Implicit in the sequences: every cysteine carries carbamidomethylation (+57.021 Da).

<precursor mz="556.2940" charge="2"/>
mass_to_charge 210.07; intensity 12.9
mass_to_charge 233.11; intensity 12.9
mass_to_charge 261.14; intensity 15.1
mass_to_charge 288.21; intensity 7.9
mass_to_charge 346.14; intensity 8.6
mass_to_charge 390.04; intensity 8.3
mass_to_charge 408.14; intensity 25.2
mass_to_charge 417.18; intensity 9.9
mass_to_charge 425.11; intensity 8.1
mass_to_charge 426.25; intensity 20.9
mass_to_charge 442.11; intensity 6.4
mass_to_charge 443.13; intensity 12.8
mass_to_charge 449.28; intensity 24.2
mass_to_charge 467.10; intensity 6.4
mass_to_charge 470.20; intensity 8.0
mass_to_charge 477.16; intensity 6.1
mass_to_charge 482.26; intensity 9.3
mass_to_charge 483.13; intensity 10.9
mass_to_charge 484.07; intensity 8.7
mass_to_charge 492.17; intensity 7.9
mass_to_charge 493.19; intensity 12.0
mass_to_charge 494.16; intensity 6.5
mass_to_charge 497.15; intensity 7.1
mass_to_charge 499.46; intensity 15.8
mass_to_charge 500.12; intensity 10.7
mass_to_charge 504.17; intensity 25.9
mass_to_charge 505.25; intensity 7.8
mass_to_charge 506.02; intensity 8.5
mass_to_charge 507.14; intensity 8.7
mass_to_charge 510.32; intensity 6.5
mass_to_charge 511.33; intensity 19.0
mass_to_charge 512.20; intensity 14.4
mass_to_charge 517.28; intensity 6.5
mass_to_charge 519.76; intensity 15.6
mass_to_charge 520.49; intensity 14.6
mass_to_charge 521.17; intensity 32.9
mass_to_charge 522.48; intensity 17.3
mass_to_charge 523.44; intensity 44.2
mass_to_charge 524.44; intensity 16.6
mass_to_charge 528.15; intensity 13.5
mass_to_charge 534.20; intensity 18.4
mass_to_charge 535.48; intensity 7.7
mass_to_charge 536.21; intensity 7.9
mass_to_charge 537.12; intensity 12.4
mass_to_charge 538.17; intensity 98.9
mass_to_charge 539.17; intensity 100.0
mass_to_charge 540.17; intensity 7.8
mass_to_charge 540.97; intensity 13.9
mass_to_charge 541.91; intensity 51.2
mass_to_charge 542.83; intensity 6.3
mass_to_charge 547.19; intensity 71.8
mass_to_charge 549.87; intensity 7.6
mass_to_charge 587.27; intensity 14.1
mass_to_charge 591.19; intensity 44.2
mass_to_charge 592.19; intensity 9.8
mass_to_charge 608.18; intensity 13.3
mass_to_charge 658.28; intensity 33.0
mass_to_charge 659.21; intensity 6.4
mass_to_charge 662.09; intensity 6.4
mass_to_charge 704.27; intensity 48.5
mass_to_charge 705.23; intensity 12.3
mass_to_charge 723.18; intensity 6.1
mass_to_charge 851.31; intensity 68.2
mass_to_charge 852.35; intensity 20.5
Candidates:
1. IFM[+15.9949]LSSELR | 0.99
PTMs: oxidation on M3
Formula: C49H82N12O15S
Share of listed intensity explained: 38%
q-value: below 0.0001
Protein match: Uncharacterized protein YbdF (ybdF, P0AAT3)
Protein's organism: Escherichia coli
Measured neutral mass: 1110.573 Da
Order taken from the database: I1-F2, L8-R9
Ion assignments: {"233.11": "a2", "261.14": "b2", "288.21": "y2", "390.04": "b3-H2O", "408.14": "b3", "417.18": "y3", "426.25": "y7++", "493.19": "a4", "504.17": "y4", "505.25": "y4 13C", "521.17": "b4", "547.19": "parent-H2O++", "591.19": "y5", "592.19": "y5 13C", "608.18": "b5", "704.27": "y6", "705.23": "y6 13C", "851.31": "y7", "852.35": "y7 13C"}

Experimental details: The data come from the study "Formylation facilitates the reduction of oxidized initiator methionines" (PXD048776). Sample species: Escherichia coli. Recorded for this sample: method: C18 nanoLC, Orbitrap Fusion Lumos, positive mode, DDA CID. Peptides were produced with trypsin as the protease. Method used for fragmentation: CID. The fragment scans are low resolution (about ±0.5 m/z).